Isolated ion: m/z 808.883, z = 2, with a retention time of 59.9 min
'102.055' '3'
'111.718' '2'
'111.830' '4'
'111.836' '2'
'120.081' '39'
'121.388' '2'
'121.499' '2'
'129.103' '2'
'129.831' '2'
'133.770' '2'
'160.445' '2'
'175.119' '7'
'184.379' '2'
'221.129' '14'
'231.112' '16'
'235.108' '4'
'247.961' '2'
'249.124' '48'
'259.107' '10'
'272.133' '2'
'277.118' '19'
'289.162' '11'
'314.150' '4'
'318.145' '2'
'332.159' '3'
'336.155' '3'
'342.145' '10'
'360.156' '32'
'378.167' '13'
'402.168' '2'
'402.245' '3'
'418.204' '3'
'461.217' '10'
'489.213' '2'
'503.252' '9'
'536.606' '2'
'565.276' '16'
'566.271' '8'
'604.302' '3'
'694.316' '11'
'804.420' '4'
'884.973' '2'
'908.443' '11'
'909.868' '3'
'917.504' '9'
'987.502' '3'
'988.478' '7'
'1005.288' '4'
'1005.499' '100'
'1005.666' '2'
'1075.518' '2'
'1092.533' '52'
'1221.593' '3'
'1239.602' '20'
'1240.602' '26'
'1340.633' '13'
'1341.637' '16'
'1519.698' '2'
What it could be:
- EFTFSPTLEFENR, probability 0.99
Formula: C74H105N17O24
Explained intensity: 75%
Bonds covered: 10 of 12
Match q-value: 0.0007
From protein: ABC-type transport system, glycine betaine/carnitine/choline permease (opuCC, Q18A95)
Taxon: Clostridioides difficile
Neutral mass: 1615.751 Da
Order taken from the database: E1-F2, T7-L8
Fragment annotation:
'102.055' '3' "a1+"
'111.718' '2' "unknown"
'111.830' '4' "unknown"
'111.836' '2' "unknown"
'120.081' '39' "Imm-F"
'121.388' '2' "unknown"
'121.499' '2' "unknown"
'129.103' '2' "unknown"
'129.831' '2' "unknown"
'133.770' '2' "unknown"
'160.445' '2' "unknown"
'175.119' '7' "y1+"
'184.379' '2' "unknown"
'221.129' '14' "unknown"
'231.112' '16' "unknown"
'235.108' '4' "internal-FS"
'247.961' '2' "unknown"
'249.124' '48' "a2+"
'259.107' '10' "b2-H2O+"
'272.133' '2' "y2-NH3+"
'277.118' '19' "b2+"
'289.162' '11' "y2+"
'314.150' '4' "internal-FSP-H2O"
'318.145' '2' "internal-TFS-H2O"
'332.159' '3' "internal-FSP"
'336.155' '3' "internal-TFS"
'342.145' '10' "unknown"
'360.156' '32' "b3-H2O+"
'378.167' '13' "b3+"
'402.168' '2' "unknown"
'402.245' '3' "unknown"
'418.204' '3' "y3+"
'461.217' '10' "unknown"
'489.213' '2' "unknown"
'503.252' '9' "y8++"
'536.606' '2' "unknown"
'565.276' '16' "y4+"
'566.271' '8' "unknown"
'604.302' '3' "unknown"
'694.316' '11' "y5+"
'804.420' '4' "unknown"
'884.973' '2' "unknown"
'908.443' '11' "y7+"
'909.868' '3' "unknown"
'917.504' '9' "unknown"
'987.502' '3' "unknown"
'988.478' '7' "y8-NH3+"
'1005.288' '4' "unknown"
'1005.499' '100' "y8+"
'1005.666' '2' "unknown"
'1075.518' '2' "unknown"
'1092.533' '52' "y9+"
'1221.593' '3' "y10-H2O+"
'1239.602' '20' "y10+"
'1240.602' '26' "y10+ isotope"
'1340.633' '13' "unknown"
'1341.637' '16' "unknown"
'1519.698' '2' "unknown"

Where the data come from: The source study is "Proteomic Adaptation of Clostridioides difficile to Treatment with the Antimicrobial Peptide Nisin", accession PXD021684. The analysed material came from Clostridioides difficile 630. Recorded for this sample: strain: 630Δerm; genotype: wild type; material: cells; medium: brain heart infusion; treatment: none (control, before nisin); time: 0 min; extract: membrane fraction; method: Q Exactive, top10 DDA. Proteins were subjected to digestion with trypsin. Fragmentation by HCD.